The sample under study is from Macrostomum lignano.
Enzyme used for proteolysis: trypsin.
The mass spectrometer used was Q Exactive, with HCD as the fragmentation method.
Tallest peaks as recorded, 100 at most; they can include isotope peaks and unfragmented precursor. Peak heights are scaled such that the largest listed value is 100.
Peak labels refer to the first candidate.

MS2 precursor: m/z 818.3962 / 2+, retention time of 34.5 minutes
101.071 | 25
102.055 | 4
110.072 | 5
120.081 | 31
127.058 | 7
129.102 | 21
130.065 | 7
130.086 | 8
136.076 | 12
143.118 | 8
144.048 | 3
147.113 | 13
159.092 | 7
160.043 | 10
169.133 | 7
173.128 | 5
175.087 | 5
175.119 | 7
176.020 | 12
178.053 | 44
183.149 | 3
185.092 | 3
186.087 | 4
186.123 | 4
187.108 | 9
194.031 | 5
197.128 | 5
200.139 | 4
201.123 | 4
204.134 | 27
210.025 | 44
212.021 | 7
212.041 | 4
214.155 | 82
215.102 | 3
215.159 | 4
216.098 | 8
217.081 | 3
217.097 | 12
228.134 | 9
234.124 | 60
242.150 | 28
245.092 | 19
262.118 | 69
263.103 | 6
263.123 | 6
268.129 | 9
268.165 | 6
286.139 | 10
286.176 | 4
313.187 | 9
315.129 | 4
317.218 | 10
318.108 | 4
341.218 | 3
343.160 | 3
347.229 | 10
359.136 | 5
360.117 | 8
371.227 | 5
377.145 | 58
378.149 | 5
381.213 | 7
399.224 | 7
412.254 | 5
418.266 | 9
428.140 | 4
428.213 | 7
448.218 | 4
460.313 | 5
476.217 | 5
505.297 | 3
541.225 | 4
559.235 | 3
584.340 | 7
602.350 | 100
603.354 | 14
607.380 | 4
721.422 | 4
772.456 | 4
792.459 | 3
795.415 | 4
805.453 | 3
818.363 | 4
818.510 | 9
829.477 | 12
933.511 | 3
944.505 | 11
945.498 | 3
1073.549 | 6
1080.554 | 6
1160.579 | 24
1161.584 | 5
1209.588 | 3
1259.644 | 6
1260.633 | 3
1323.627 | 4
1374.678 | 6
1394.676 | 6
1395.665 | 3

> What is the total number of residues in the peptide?
A total of 16 residues.

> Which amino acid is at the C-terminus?
K, that is, lysine.

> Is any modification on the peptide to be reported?
None to report.

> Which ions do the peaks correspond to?
- 147.113: y1
- 204.134: y2
- 317.218: y3
- 418.266: y4
- 505.297: y5
- 602.350: y6
- 772.456: y8
- 829.477: y9
- 944.505: y10
- 1073.549: y11
- 1160.579: y12
- 1259.644: y13
- 1374.678: y14
- 262.118: b2
- 377.145: b3
- 476.217: b4
- 129.102: y1-H2O
- 130.086: y1-NH3
- 186.123: y2-H2O
- 187.108: y2-NH3
- 584.340: y6-H2O
- 245.092: b2-NH3
- 359.136: b3-H2O
- 360.117: b3-NH3
- 234.124: a2
- 448.218: a4
- 185.092: int. PS
- 215.102: int. DV
- 217.081: int. SE
- 228.134: int. GGI
- 263.103: int. FD
- 268.129: int. PST-H2O
- 268.165: int. GIP
- 286.139: int. PST
- 343.160: int. DGGI
- 399.224: int. IPST
- 102.055: immonium E
- 120.081: immonium F
- 263.123: b2 13C
- 378.149: b3 13C
- 603.354: y6 13C
- 1161.584: y12 13C

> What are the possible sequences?
- NFDVSEDGGIPSTIGK (confidence 99%)

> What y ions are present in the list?
y1, y2, y3, y4, y5, y6, y8, y9, y10, y11, y12, y13 and y14.

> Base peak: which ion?
Identity of m/z 602.350: y6 - the last 6 residues (PSTIGK), charge 1+.